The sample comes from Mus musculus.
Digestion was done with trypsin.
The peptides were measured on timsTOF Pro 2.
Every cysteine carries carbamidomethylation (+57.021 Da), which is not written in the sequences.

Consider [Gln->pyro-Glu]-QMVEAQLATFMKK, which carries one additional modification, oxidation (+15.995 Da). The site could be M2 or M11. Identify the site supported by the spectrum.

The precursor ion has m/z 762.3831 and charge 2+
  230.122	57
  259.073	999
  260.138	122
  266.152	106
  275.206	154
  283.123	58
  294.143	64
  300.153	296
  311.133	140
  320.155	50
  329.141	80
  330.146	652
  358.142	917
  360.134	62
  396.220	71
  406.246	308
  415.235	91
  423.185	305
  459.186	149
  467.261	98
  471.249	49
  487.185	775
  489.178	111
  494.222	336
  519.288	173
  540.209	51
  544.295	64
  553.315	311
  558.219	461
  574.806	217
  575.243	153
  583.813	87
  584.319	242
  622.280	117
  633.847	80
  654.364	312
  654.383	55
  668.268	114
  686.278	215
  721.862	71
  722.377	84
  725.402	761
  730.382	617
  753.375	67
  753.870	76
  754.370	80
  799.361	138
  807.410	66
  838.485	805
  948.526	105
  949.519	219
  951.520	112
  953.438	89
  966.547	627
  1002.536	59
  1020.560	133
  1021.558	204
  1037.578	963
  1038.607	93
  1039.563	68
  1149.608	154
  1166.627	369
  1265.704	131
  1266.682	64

It is on M2, making the peptide [Gln->pyro-Glu]-QM[Oxidation]VEAQLATFMKK. There is a fit between b2 at 259.073, b3 at 358.142 and y9 at 1037.578 and M2, and none between b2 at 259.073, b3 at 358.142 and y9 at 1037.578 and M11.

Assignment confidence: 0.99
Assignments: 275.206 = y2, 406.246 = y3, 553.315 = y4, 654.364 = y5, 725.402 = y6, 838.485 = y7, 966.547 = y8, 1037.578 = y9, 519.288 = y9++, 1166.627 = y10, 583.813 = y10++, 1265.704 = y11, 259.073 = b2, 358.142 = b3, 487.185 = b4, 558.219 = b5, 686.278 = b6, 799.361 = b7, 948.526 = y8-H2O, 949.519 = y8-NH3, 1020.560 = y9-NH3, 1149.608 = y10-NH3, 574.806 = y10-H2O++, 294.143 = b3-CH4SO, 423.185 = b4-CH4SO, 494.222 = b5-CH4SO, 540.209 = b5-H2O, 622.280 = b6-CH4SO, 668.268 = b6-H2O, 953.438 = b9-H2O, 330.146 = a3, 459.186 = a4, 730.382 = precursor-CH4SO++, 753.375 = precursor-H2O++, 753.870 = precursor-NH3++, 300.153 = internal VEA, 754.370 = precursor-NH3++ isotope